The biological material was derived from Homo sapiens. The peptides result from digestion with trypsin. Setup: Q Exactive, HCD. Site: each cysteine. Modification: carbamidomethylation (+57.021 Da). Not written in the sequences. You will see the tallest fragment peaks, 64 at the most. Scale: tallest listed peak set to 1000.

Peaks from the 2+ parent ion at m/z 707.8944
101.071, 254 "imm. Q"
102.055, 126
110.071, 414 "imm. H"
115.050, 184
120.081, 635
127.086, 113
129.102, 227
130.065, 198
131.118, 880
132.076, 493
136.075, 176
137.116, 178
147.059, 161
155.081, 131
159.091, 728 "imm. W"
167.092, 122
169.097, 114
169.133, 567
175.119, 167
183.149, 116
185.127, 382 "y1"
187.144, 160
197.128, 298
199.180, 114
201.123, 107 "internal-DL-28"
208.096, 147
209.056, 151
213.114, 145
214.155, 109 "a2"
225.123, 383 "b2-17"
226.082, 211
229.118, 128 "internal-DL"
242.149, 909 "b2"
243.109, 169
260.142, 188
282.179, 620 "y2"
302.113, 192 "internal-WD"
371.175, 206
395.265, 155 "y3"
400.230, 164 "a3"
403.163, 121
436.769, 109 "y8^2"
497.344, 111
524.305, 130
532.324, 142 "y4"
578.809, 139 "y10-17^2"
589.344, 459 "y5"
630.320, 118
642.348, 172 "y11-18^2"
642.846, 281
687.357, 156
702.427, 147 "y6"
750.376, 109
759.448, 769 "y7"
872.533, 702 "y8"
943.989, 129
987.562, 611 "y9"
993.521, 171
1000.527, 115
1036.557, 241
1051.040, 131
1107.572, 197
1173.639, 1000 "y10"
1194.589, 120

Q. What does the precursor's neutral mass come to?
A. Multiplying (m/z − 1.00728) by 2 gives a neutral mass of 1413.774 Da.

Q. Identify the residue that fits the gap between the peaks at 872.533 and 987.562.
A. Gap 115.029: aspartate (D), residue mass 115.027.

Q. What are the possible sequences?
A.
  LQWDLGLGHLPR(+10.01) (99%)